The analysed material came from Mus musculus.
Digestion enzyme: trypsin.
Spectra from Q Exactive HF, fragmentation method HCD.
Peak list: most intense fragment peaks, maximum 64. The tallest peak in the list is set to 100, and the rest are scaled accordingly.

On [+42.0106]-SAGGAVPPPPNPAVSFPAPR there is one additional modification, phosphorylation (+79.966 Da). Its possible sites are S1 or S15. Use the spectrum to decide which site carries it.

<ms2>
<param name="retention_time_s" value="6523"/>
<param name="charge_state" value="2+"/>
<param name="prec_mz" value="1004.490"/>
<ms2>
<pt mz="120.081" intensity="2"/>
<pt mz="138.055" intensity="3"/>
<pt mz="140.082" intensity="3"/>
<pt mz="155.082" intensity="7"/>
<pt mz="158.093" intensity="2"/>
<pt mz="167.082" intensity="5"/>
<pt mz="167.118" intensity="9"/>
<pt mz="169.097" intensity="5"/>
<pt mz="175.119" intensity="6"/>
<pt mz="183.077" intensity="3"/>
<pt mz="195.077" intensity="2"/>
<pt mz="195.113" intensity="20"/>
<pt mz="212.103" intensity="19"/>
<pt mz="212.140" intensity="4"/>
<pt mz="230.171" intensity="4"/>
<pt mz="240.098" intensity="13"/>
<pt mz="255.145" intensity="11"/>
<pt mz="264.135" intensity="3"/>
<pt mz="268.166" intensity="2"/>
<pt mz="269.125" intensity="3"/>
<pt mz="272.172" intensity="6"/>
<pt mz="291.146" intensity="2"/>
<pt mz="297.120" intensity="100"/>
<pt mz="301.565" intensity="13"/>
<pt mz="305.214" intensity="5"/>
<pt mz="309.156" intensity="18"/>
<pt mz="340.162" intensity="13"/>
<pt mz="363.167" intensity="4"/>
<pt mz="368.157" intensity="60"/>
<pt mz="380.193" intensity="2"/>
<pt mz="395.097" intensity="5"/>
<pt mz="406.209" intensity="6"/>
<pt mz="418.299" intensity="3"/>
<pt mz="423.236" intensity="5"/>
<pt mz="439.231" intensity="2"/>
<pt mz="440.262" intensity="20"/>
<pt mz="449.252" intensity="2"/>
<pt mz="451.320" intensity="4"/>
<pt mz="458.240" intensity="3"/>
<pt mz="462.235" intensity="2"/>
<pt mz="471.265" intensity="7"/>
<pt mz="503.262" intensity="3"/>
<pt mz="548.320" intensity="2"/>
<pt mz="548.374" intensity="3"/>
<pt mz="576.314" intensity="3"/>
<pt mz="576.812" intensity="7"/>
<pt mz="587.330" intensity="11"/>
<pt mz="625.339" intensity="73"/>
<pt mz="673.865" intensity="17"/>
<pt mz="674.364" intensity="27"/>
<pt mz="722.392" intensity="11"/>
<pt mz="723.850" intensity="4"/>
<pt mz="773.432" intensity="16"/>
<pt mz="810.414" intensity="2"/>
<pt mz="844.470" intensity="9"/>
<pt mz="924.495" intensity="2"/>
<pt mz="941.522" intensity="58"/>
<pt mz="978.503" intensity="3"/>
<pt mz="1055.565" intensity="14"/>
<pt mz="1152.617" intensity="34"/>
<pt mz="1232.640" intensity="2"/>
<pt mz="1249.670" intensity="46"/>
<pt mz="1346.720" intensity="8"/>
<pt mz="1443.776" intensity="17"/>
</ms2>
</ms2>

Ion evidence (y12(2+) at 625.339, y9 at 941.522 and y12 at 1249.670) fits S1, not S15. The position is S1, as in [+42.0106]-S[+79.9663]AGGAVPPPPNPAVSFPAPR.

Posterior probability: 99%
Peak identities: 175.119 y1, 272.172 y2, 440.262 y4, 587.330 y5, 674.364 y6, 773.432 y7, 844.470 y8, 941.522 y9, 1055.565 y10, 1152.617 y11, 576.812 y11(2+), 1249.670 y12, 625.339 y12(2+), 1346.720 y13, 673.865 y13(2+), 1443.776 y14, 722.392 y14(2+), 395.097 b4, 158.093 y1-NH3, 255.145 y2-NH3, 423.236 y4-NH3, 924.495 y9-NH3, 1232.640 y12-NH3, 183.077 b2-H3PO4, 240.098 b3-H3PO4, 297.120 b4-H3PO4, 368.157 b5-H3PO4, 167.118 int(PP-CO), 169.097 int(PA), 195.113 int(PP), 212.103 int(PN), 268.166 int(AVP), 309.156 int(PPN), 380.193 int(PNPA), 406.209 int(PPPN), 503.262 int(PPPPN), 576.314 int(PPNPAV), 120.081 imm F